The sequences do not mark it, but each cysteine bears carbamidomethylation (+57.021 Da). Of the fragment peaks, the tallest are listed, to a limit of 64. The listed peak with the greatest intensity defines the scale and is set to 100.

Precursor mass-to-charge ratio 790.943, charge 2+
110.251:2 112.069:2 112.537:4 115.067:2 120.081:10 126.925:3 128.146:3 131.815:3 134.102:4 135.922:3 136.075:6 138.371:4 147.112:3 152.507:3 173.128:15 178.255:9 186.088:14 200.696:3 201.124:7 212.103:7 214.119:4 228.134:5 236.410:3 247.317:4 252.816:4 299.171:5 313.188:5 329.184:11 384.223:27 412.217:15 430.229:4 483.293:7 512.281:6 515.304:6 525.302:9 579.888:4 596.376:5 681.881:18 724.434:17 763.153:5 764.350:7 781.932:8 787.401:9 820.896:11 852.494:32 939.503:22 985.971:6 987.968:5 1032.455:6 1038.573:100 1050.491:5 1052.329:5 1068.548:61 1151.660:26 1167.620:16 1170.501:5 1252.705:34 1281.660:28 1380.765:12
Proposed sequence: TVQTLWQQLVAQR[Label:13C(6)15N(4)], probability 99%
Theoretical neutral mass: 1579.8710 Da | Share of listed intensity explained: 54% | Bond coverage: 10 of 12 | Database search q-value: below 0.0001 | Protein match: WD repeat- and FYVE domain-containing protein 4 (WDFY4, Q6ZS81) | Organism: Homo sapiens | Neutral mass: 1579.871 Da | Order not shown by the fragments: T1-V2, Q12-R13
Identified fragments: a2 at 173.128; b2 at 201.124; internal VQ at 228.134; internal VAQ at 299.171; y2 at 313.188; b3 at 329.184; y3 at 384.223; b4-H2O at 412.217; b4 at 430.229; y4 at 483.293; b5-H2O at 525.302; y5 at 596.376; y11-H2O++ at 681.881; y6 at 724.434; prec-H2O++ at 781.932; y7 at 852.494; y8 at 1038.573; y9 at 1151.660; y10 at 1252.705; y11 at 1380.765

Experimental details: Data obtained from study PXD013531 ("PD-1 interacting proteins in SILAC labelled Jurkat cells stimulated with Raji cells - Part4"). The sample originates from Homo sapiens. Experimental condition: strain: Jurkat T cells with heavy-labelled Raji B cells; material: PD-1-OST affinity-purified complexes from cell lysate; extract: Strep-Tactin affinity purification. Peptides were produced with trypsin as the protease. The data come from Orbitrap Fusion Lumos. Peaks come from MaxQuant's processed lists, in which most multiply charged fragments are given as 1+.